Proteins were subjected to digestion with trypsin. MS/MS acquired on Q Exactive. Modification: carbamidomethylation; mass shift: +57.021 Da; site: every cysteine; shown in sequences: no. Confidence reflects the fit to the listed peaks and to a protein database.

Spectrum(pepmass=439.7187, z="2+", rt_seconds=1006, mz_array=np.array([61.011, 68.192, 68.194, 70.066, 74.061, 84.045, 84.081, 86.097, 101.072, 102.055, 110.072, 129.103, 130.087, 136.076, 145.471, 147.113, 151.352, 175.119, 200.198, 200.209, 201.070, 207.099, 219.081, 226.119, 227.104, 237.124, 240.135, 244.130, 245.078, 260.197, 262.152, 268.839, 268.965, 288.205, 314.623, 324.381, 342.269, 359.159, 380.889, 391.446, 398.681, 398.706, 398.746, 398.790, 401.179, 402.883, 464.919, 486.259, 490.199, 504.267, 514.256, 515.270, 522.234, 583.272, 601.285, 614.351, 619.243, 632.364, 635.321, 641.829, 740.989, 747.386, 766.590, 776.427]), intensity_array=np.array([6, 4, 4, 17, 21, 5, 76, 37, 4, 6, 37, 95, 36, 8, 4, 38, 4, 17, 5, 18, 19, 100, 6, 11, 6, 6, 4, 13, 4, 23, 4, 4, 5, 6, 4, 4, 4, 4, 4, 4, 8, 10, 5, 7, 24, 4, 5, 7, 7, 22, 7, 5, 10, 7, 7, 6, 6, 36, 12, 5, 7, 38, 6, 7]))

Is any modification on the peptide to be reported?
No, nothing to report.

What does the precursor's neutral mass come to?
By the relation M = (m/z − 1.00728) × 2, M is 877.423 Da.

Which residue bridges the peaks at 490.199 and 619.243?
gap=129.044; residue=glutamate (E); residue mass=129.043

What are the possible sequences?
* MDKDELK	0.99

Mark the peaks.
E-18 immonium 84.05 | K-17 immonium 84.08 | L/I immonium 86.10 | E immonium 102.06 | y1-18 129.10 | y1-17 130.09 | y1 147.11 | a2 219.08 | y2 260.20 | int. DKD 359.16 | y4-18 486.26 | b4 490.20 | y4 504.27 | y5-18 614.35 | b5 619.24 | y5 632.36 | y6 747.39

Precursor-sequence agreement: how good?
Calculated m/z 439.7180 implies an error of +1.5 ppm.

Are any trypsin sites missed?
1 missed: after K3.

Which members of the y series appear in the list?
y1, y2, y4, y5 and y6.

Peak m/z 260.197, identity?
The peak at m/z 260.197 is assigned to y2, which represents the last 2 residues (LK), charge 1+.